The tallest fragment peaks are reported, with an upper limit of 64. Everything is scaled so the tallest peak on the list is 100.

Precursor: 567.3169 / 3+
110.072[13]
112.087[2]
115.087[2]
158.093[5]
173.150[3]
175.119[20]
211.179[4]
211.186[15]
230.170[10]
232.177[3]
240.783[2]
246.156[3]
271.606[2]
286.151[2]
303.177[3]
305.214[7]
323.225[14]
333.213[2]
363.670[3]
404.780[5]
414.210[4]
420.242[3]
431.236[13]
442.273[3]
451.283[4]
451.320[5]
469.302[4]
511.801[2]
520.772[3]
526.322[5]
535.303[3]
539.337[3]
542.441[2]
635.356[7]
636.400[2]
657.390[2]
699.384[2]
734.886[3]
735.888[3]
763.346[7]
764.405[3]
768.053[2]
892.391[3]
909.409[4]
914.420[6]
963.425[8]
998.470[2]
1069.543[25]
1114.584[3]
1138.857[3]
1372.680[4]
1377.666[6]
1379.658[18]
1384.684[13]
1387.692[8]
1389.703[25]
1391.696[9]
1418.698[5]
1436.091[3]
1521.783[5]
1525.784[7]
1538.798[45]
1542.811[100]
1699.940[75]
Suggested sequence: (tmtpro)-K(tmtpro)AENW(diox)QQR (low)
Observed mass: 1698.929 Da
Fragment ions:
110.072[13] "?"
112.087[2] "immonium R-NH3"
115.087[2] "?"
158.093[5] "y1-NH3"
173.150[3] "?"
175.119[20] "y1"
211.179[4] "?"
211.186[15] "?"
230.170[10] "?"
232.177[3] "?"
240.783[2] "?"
246.156[3] "?"
271.606[2] "?"
286.151[2] "y2-NH3"
303.177[3] "y2"
305.214[7] "whole tag"
323.225[14] "?"
333.213[2] "?"
363.670[3] "?"
404.780[5] "b2++"
414.210[4] "y3-NH3"
420.242[3] "?"
431.236[13] "y3"
442.273[3] "?"
451.283[4] "?"
451.320[5] "?"
469.302[4] "b3++"
511.801[2] "?"
520.772[3] "?"
526.322[5] "b4++"
535.303[3] "?"
539.337[3] "?"
542.441[2] "?"
635.356[7] "b5++"
636.400[2] "?"
657.390[2] "?"
699.384[2] "b6++"
734.886[3] "?"
735.888[3] "?"
763.346[7] "y5"
764.405[3] "?"
768.053[2] "?"
892.391[3] "y6"
909.409[4] "?"
914.420[6] "?"
963.425[8] "y7"
998.470[2] "?"
1069.543[25] "?"
1114.584[3] "?"
1138.857[3] "?"
1372.680[4] "?"
1377.666[6] "?"
1379.658[18] "?"
1384.684[13] "?"
1387.692[8] "?"
1389.703[25] "?"
1391.696[9] "?"
1418.698[5] "?"
1436.091[3] "?"
1521.783[5] "?"
1525.784[7] "?"
1538.798[45] "?"
1542.811[100] "?"
1699.940[75] "precursor"

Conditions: The sample originates from Python bivittatus. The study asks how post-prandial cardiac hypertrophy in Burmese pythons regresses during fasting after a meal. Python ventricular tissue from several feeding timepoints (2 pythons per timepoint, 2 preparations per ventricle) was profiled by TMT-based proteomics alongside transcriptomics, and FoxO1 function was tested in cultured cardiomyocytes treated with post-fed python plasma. Peptides were produced with trypsin as the protease. Instrument | Q Exactive HF-X. Peaks come from MaxQuant's processed lists, in which most multiply charged fragments are given as 1+.